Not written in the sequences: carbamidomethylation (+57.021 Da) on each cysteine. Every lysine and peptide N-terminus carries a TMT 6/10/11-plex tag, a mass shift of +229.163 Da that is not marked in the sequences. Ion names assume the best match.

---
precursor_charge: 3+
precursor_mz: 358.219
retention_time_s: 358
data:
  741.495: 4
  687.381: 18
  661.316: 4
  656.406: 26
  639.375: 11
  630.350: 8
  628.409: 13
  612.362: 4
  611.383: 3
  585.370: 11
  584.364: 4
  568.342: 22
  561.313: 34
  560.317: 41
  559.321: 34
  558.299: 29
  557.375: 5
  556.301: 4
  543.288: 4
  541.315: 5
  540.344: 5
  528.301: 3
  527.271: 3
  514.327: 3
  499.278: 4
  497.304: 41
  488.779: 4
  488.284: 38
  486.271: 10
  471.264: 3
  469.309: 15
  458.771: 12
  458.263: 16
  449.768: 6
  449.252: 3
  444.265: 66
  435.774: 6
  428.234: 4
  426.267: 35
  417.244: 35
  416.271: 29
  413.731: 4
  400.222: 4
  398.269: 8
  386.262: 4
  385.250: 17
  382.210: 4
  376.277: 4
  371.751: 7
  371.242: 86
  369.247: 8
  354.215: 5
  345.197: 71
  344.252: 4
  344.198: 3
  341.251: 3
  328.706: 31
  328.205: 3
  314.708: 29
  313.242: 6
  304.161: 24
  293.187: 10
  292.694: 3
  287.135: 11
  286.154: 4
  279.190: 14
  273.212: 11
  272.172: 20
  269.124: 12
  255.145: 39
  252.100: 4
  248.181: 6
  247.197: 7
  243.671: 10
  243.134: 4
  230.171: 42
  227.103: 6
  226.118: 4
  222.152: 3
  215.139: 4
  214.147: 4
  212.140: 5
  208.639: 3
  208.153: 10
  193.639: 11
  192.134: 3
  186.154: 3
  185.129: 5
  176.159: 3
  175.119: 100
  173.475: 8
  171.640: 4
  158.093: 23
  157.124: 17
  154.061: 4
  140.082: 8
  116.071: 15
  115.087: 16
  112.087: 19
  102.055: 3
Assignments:
175.119 y1 +R
304.161 y2 +E
417.244 y3 +L
488.284 y4 +A
559.321 y5 +A
630.350 y6 +A
687.381 y7 +G
344.198 y7^2
193.639 b1^2 +R
222.152 b2^2 +G
514.327 b3 +A
585.370 b4 +A
293.187 b4^2
656.406 b5 +A
328.706 b5^2
385.250 b6^2 +L
449.768 b7^2 +E
158.093 y1-NH3
286.154 y2-H2O
287.135 y2-NH3
400.222 y3-NH3
471.264 y4-NH3
541.315 y5-H2O
426.267 b2-NH3
497.304 b3-NH3
568.342 b4-NH3
639.375 b5-NH3
557.375 a4
628.409 a5
102.055 imm(E)
112.087 imm(R-NH3)
230.171 cleaved tag
Possible sequences:
1. RGAAALER (confidence 99%)
Modifications: only the fixed ones
Elemental formula: C42[13C]4H82N15[15N]O13
Theoretical neutral mass: 1071.6352 Da
Share of listed intensity explained: 43%
Cleavages seen: 7 of 7
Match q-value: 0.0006
Protein: 60S ribosomal protein L13a (CHLRE_12g532550v5, A0A2K3D4X3)
Position in protein: 80-87
Organism: Chlamydomonas reinhardtii
Observed mass: 1071.635 Da
Order not fixed by the main ion series: none

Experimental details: The sample was prepared from Chlamydomonas reinhardtii. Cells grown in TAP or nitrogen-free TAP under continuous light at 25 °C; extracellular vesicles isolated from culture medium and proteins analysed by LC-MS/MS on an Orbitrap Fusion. The sample: material: extracellular vesicles from culture medium. Protease used: trypsin. For these measurements the instrument was Orbitrap Fusion and fragmentation was done by HCD.